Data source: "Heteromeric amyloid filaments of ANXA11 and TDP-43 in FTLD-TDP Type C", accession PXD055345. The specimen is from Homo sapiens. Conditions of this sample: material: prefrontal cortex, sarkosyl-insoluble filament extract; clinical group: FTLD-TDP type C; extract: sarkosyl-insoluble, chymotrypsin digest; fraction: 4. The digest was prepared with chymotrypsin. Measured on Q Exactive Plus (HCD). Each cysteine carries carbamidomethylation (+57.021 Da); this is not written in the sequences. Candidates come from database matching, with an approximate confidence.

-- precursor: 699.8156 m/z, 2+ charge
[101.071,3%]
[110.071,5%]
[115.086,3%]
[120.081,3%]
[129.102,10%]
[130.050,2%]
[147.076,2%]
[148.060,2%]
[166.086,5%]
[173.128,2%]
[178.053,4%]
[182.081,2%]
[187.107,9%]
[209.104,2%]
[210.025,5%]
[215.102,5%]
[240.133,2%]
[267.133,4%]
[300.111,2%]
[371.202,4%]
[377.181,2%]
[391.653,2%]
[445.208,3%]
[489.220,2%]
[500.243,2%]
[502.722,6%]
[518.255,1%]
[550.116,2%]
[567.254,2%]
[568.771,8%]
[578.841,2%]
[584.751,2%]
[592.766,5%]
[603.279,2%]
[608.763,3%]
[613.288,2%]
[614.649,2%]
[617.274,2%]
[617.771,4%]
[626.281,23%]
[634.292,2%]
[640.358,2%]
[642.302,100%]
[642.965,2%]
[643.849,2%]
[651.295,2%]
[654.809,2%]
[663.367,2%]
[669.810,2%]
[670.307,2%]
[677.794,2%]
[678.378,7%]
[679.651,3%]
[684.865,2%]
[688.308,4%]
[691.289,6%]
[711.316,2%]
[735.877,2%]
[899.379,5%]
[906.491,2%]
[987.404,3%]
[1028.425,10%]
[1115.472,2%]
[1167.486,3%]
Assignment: DVREGMCRQTF
P(correct): 99%
Not ruled out: none found
Precursor mass error: -1.0 ppm | Explained intensity: 59% | Backbone bonds with an ion: 8 of 10 | From protein: Guanine nucleotide-binding protein G(I)/G(S)/G(T) subunit beta-1 (GNB1, P62873) | Residues: 212-222 | Neutral mass: 1397.617 Da
Ions assigned:
- 101.07: imm(Q)
- 120.08: imm(F)
- 166.09: y1
- 187.11: a2
- 215.10: b2
- 267.13: y2
- 371.20: b3
- 377.18: y3-H2O
- 500.24: b4
- 502.72: b8++
- 592.77: y9++
- 608.76: b10-NH3++
- 617.27: b10++
- 642.30: y10++
- 688.31: b6
- 691.29: precursor-NH3++
- 711.32: y5
- 899.38: y7
- 987.40: b8-NH3
- 1028.43: y8
- 1115.47: b9-NH3
- 1167.49: y9-NH3